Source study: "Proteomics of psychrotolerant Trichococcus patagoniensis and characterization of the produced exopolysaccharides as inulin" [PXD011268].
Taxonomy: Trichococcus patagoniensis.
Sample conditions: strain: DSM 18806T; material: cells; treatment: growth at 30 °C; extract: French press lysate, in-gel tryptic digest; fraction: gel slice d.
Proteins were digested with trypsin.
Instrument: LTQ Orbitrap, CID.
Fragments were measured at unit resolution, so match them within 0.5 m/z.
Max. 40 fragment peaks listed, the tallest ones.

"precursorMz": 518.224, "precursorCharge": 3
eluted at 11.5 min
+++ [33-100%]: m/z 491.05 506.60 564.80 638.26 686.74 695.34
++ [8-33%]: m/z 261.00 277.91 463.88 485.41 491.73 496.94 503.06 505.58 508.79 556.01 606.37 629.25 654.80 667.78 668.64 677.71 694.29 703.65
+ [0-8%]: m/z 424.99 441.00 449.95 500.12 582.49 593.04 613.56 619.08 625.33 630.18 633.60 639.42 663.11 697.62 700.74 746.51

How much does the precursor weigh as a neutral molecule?
Subtract 1.00728 from the m/z and multiply the result by 3: 1551.650 Da.

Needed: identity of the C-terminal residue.
Lysine, i.e. K.

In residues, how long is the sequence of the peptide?
Length: 12 residues.

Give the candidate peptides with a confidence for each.
YNM[Oxidation]TEQDHELEK
Confidence in the match: confident, 99%
Could also be: none in contention

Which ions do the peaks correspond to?
638.26: y_10(2+)
695.34: y_11(2+)
564.80: y_9(2+)
261.00: b_2-NH3
703.65: b_11(2+)
424.99: b_3

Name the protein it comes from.
Glutamate synthase (NADH) large subunit (C8U37_10539, A0A2T5IMV9), residues 1228 to 1239.

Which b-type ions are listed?
b3 and b11.